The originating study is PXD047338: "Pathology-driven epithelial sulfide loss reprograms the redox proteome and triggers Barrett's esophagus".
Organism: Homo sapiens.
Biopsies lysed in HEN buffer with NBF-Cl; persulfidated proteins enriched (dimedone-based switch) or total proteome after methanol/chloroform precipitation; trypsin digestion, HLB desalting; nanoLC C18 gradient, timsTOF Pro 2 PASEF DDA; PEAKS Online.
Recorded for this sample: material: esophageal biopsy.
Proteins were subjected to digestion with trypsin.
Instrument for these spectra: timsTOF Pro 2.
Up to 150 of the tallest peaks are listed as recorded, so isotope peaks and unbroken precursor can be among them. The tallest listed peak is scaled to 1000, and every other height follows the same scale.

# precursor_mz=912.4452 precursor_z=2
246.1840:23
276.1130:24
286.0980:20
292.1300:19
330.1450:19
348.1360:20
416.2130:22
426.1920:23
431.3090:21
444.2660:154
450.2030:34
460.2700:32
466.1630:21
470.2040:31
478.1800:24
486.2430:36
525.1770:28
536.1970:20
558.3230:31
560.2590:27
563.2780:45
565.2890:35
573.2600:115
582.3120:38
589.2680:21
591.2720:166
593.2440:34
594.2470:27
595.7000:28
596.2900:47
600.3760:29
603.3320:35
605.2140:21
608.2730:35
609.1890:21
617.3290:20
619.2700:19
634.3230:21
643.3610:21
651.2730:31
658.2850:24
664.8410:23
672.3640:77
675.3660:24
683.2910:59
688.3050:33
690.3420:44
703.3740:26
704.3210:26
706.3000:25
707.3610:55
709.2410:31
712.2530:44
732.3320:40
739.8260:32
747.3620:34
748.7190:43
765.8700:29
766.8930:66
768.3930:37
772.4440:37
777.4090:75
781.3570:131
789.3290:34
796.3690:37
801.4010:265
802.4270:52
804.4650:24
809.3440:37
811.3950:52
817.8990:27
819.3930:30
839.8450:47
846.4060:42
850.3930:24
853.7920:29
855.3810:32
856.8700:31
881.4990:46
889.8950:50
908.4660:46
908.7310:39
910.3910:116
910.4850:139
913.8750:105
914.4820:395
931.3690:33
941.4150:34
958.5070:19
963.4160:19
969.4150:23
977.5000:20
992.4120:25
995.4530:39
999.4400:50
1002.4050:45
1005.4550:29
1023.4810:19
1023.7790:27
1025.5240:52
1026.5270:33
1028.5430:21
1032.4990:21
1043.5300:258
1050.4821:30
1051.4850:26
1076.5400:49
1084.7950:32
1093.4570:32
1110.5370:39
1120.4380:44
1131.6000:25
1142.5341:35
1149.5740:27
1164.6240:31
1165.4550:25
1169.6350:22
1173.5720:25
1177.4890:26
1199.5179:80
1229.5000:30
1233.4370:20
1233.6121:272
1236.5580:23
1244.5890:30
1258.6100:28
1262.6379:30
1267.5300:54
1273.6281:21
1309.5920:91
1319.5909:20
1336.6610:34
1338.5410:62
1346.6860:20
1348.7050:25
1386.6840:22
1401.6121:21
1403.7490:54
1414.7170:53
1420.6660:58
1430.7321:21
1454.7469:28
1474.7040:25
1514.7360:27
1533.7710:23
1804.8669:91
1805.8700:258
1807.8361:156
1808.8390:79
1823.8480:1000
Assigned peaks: 246.1840 = y2 +VK | 558.3230 = y5 +NPT | 672.3640 = y6 +N | 801.4010 = y7 +E | 914.4820 = y8 +I | 1043.5300 = y9 +E | 1233.6121 = y10 +W[+3.9949] | 1346.6860 = y11 +L | 766.8930 = y13++ +EG | 292.1300 = b3 +GFS | 591.2720 = b6 +EGL | 781.3570 = b7 +W[+3.9949] | 910.3910 = b8 +E | 1023.4810 = b9 +I | 1025.5240 = y9-H2O | 664.8410 = y11-H2O++ | 1386.6840 = y12-NH3 | 1514.7360 = y13-H2O | 573.2600 = b6-H2O | 1005.4550 = b9-H2O | 563.2780 = a6 | 1026.5270 = y9-H2O 13C
Shortlist:
  GFSEGLW[+3.9949]EIENNPTVK | 0.40
  other | 0.60